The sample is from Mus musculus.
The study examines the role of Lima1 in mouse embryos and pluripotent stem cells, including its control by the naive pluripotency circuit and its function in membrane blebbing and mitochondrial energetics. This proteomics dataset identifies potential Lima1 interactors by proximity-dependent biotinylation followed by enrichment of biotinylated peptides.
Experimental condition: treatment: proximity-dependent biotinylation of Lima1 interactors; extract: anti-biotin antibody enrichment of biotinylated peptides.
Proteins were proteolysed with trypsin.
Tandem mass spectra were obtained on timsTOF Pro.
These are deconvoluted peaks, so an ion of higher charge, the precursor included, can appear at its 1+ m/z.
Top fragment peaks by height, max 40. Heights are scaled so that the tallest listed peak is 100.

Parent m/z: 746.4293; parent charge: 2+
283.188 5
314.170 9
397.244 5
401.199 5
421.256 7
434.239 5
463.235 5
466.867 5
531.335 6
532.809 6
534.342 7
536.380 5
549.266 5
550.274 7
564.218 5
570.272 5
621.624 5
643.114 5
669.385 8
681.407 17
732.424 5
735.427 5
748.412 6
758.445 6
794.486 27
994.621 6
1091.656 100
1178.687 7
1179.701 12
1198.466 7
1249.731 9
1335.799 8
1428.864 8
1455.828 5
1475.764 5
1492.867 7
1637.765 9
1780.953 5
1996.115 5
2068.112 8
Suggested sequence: ELASPSLLFIFVR, confident
Formula: C72H114N16O18
Calculated monoisotopic mass: 1490.8497 Da
Bonds covered: 8 of 12
Protein match: Eukaryotic translation initiation factor 4 gamma 1 (Eif4g1, Q6NZJ6)
Peptide ends: one end was not made by the enzyme
Residues the ladder does not order: E1-L2, S6-L7, F11-R13
Peaks accounted for: 314.170 [b3], 401.199 [b4], 421.256 [y3], 534.342 [y4], 681.407 [y5], 794.486 [y6], 994.621 [y8], 1091.656 [y9], 1178.687 [y10], 1249.731 [y11]